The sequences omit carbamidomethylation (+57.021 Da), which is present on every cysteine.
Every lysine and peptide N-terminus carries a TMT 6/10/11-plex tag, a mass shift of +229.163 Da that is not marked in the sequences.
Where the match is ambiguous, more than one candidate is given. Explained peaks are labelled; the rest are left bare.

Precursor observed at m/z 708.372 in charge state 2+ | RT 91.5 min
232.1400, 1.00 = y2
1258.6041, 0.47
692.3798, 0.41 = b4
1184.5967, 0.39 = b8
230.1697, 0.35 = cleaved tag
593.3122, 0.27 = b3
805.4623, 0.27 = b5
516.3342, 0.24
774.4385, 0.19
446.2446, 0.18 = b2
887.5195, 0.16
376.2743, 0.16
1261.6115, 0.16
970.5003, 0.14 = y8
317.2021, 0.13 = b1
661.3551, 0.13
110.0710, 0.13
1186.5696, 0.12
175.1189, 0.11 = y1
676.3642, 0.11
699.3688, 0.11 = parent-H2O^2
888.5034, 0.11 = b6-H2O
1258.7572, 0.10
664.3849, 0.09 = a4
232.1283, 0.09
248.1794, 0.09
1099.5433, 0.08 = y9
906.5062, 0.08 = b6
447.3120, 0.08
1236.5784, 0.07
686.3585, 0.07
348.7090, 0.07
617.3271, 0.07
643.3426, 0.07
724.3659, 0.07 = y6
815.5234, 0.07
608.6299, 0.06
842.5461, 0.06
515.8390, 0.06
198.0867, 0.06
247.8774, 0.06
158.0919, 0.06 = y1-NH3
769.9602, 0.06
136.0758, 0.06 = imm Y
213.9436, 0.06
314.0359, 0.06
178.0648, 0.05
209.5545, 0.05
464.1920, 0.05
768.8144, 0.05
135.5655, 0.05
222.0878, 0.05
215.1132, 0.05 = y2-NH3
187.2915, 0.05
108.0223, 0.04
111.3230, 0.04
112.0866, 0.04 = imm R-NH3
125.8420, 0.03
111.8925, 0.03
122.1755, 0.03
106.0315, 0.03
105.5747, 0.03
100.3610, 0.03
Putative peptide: SEFVLTYDGR
Posterior probability: 0.99
Other contenders: -
Modified residues: only the fixed ones; Chemical formula: C61[13C]4H99N14[15N]O20; Bonds covered: 8 of 9; Source protein: 3'-phosphoadenosine 5'-phosphosulfate synthase 2 (PAPSS2, A0ABI7WD07); Residues: 325-334; Protein's organism: Felis catus; Measured neutral mass: 1414.729 Da

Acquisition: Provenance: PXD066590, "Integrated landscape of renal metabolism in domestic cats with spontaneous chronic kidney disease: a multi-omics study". This one is from Felis catus. Conditions of this sample: material: kidney medulla. The protease used was trypsin. Recorded on Orbitrap Fusion Lumos.